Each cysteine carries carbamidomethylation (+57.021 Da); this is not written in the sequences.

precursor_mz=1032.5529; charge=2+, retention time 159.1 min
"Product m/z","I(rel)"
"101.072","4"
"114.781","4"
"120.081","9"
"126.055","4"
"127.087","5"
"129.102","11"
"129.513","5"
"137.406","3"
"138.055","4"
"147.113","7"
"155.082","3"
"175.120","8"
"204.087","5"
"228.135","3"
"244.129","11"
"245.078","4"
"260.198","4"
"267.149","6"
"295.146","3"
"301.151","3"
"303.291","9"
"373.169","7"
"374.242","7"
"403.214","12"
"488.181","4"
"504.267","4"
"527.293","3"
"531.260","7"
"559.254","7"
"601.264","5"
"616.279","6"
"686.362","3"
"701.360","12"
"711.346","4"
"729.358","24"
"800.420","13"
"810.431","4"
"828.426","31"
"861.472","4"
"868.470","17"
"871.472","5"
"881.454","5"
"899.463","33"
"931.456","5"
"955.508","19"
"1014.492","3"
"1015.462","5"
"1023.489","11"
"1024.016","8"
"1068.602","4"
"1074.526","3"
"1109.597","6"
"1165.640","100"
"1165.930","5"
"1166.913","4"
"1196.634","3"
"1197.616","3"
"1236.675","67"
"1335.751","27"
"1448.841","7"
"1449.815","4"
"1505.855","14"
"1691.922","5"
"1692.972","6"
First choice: KDEWGLVAPISPGPLTPMR (confident, 99%)
PTMs: none; Formula: C94H150N24O26S; Theoretical neutral mass: 2063.0874 Da; Share of listed intensity explained: 73%; Cleavages seen: 13 of 18; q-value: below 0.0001; Protein's organism: Homo sapiens; Neutral mass: 2063.091 Da
Matched peaks:
- 127.087: int(PG-28)
- 155.082: int(PG)
- 175.120: y1
- 244.129: b2
- 245.078: int(DE)
- 373.169: b3
- 403.214: y3
- 488.181: int(DEWG)
- 504.267: y4
- 531.260: a4
- 559.254: b4
- 616.279: b5
- 701.360: a6
- 711.346: b6-18
- 729.358: b6
- 810.431: b7-18
- 828.426: b7
- 868.470: y8
- 871.472: b17-17(2+)
- 881.454: b8-18
- 899.463: b8
- 955.508: y9
- 1068.602: y10
- 1109.597: b10
- 1165.640: y11
- 1196.634: b11
- 1236.675: y12
- 1335.751: y13
- 1448.841: y14
- 1505.855: y15
- 1691.922: y16

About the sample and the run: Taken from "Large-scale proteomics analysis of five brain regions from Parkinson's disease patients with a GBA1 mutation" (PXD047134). Sample: Homo sapiens. Recorded for this sample: material: brain tissue; clinical group: control. Cleaved with trypsin. Acquisition: HCD on Q Exactive HF.